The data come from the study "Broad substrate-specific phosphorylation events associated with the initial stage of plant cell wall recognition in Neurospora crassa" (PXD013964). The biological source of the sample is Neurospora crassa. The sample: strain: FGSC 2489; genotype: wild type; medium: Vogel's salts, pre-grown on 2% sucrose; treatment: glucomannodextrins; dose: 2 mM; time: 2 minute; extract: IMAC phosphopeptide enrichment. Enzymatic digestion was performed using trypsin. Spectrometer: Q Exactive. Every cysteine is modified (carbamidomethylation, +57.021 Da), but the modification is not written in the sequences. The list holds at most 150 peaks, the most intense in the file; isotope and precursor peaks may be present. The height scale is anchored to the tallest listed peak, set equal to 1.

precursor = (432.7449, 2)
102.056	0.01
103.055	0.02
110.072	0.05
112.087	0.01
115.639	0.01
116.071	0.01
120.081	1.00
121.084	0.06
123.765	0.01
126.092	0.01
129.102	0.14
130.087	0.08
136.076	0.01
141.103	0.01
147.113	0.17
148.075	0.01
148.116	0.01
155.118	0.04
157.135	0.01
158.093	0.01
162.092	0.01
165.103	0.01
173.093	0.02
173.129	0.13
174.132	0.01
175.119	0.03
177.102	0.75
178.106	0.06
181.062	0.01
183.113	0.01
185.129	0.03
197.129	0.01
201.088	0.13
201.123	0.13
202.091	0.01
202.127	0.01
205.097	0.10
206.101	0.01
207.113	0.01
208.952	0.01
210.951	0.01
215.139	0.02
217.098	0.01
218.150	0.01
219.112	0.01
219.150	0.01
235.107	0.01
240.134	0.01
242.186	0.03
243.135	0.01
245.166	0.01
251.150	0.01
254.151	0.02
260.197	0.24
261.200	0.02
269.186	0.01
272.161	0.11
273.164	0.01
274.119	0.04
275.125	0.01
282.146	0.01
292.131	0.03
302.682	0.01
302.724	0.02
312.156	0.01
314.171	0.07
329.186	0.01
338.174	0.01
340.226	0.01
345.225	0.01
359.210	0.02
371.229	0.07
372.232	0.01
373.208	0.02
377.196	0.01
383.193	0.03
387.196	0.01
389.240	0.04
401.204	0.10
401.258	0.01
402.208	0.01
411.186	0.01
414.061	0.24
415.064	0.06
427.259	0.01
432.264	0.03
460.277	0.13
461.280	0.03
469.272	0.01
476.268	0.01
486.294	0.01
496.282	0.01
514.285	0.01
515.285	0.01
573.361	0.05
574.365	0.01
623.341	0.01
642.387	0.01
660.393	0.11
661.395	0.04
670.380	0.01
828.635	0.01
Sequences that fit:
1. GFSLAELK (prob. 0.99)
Mods: none | Molecular formula: C40H65N9O12 | Calculated monoisotopic mass: 863.4753 Da | Mass error: -0.0 ppm | Share of listed intensity explained: 83% | Bond coverage: 6 of 7 | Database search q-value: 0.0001 | Protein's organism: Neurospora crassa | Neutral mass: 863.475 Da
Matched peaks: 102.056 is E immonium, 120.081 is F immonium, 121.084 is F immonium+i, 129.102 is y1-H2O, 130.087 is y1-NH3, 147.113 is y1, 148.116 is y1+i, 157.135 is internal LA-CO, 173.093 is internal AE-CO, 173.129 is internal SL-CO, 174.132 is internal SL-CO+i, 177.102 is a2, 178.106 is a2+i, 183.113 is internal SL-H2O, 185.129 is internal LA, 201.088 is internal AE, 201.123 is internal SL, 202.091 is internal AE+i, 202.127 is internal SL+i, 205.097 is b2, 206.101 is b2+i, 207.113 is internal FS-CO, 215.139 is internal EL-CO, 217.098 is internal FS-H2O, 235.107 is internal FS, 242.186 is y2-H2O, 243.135 is internal EL, 254.151 is internal SLA-H2O, 260.197 is y2, 261.200 is y2+i, 272.161 is internal SLA, 273.164 is internal SLA+i, 274.119 is b3-H2O, 275.125 is b3-H2O+i, 292.131 is b3, 314.171 is internal LAE, 371.229 is y3-H2O, 372.232 is y3-H2O+i, 389.240 is y3, 401.204 is internal SLAE, 402.208 is internal SLAE+i, 427.259 is internal LAEL, 460.277 is y4, 461.280 is y4+i, 573.361 is y5, 574.365 is y5+i, 642.387 is y6-H2O, 660.393 is y6, 661.395 is y6+i